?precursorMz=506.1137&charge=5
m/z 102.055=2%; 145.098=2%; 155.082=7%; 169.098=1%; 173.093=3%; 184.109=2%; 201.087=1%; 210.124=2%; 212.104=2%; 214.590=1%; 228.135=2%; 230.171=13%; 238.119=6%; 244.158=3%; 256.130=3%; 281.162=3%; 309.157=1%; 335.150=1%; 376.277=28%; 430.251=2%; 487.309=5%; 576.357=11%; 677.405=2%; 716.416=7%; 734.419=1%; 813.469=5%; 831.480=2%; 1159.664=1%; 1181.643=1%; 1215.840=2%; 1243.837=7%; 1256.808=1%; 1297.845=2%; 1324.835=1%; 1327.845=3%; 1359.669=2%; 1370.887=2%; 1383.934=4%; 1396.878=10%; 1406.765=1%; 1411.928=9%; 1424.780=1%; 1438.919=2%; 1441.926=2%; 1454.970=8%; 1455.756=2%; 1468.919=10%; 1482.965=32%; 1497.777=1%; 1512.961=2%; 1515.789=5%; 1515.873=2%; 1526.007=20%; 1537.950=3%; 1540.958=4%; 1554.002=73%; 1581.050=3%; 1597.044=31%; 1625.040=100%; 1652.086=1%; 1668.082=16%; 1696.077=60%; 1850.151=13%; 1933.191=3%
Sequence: (+229.16)-AEVK(+229.16)K(+229.16)PAAAAAPGTAEK(+229.16), confident, 99%
Calculated mass: 2525.5352 Da; Error: -1.2 ppm; Share of listed intensity explained: 86%; Bonds covered: 10 of 16; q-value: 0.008; Protein match: Serpin H1 (SERPINH1, P50454); Location: 19-35; Peptide ends: one end was not made by the enzyme
Peak assignments:
- 376.277: y1+
- 576.357: y3+
- 677.405: y4+
- 831.480: y6+
- 430.251: b2+
- 1243.837: b5+
- 1411.928: b7+
- 1482.965: b8+
- 1554.002: b9+
- 1625.040: b10+
- 1696.077: b11+
- 1850.151: b13+
- 487.309: y2-H2O+
- 244.158: y2-H2O++
- 716.416: y5-H2O+
- 813.469: y6-H2O+
- 1933.191: b14-H2O+
- 1215.840: a5+
- 1383.934: a7+
- 1454.970: a8+
- 1526.007: a9+
- 1597.044: a10+
- 1668.082: a11+
- 145.098: internal-TA-CO
- 155.082: internal-PG
- 169.098: internal-PA
- 173.093: internal-TA
- 201.087: internal-AE
- 238.119: internal-PGT-H2O
- 256.130: internal-PGT
- 102.055: immonium E
- 230.171: intact tag

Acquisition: The sample originates from Homo sapiens. Experimental condition: strain: iPSC line with NKX2-1 GFP and SFTPC tdTomato reporters; material: iPSC-derived alveolar epithelial type 2 cells; genotype: doxycycline-inducible KRAS G12D in AAVS1; extract: whole proteome; tmt mix: doxycycline vs vehicle. Digestion of the proteins employed trypsin. Instrument used: Q Exactive HF-X. These are deconvoluted peaks, so an ion of higher charge, the precursor included, can appear at its 1+ m/z.